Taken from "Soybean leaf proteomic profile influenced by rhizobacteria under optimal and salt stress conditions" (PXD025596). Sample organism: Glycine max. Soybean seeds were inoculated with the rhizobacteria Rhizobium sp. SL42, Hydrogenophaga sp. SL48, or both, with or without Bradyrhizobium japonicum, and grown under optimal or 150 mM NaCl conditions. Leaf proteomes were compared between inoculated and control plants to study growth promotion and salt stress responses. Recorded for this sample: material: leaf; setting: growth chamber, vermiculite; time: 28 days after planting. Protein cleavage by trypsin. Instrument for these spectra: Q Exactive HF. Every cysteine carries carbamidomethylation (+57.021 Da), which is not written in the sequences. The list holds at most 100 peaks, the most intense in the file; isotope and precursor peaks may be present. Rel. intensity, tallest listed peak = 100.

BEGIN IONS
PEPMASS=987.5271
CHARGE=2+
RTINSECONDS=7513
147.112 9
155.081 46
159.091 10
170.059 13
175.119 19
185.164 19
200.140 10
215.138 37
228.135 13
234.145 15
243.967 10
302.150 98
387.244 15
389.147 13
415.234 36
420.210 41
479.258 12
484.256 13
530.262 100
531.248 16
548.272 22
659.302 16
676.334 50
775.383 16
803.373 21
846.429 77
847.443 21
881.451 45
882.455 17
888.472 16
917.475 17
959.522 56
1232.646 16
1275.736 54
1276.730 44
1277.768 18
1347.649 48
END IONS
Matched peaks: y5-H2O = 530.26, int PGF = 302.15, y8 = 846.43, y9 = 959.52, y6 = 676.33, y12 = 1347.65, int PG = 155.08, y16²⁺ = 881.45, y4 = 420.21, int LPGF = 415.23, y5 = 548.27, a2 = 185.16, y5-NH3 = 531.25, y11 = 1232.65, y6-NH3 = 659.30, y2 = 234.15, y1 = 147.11
Candidate: VLPGFLDCIIGIQQGESK
Probability: 90%
Lower-ranked matches: none in contention
Modifications: only the fixed ones
Calculated monoisotopic mass: 1973.0292 Da
Explained intensity: 65%
Bonds covered: 10 of 17
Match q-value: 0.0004
Protein: peptidylprolyl isomerase (LOC100812597, I1M6M4)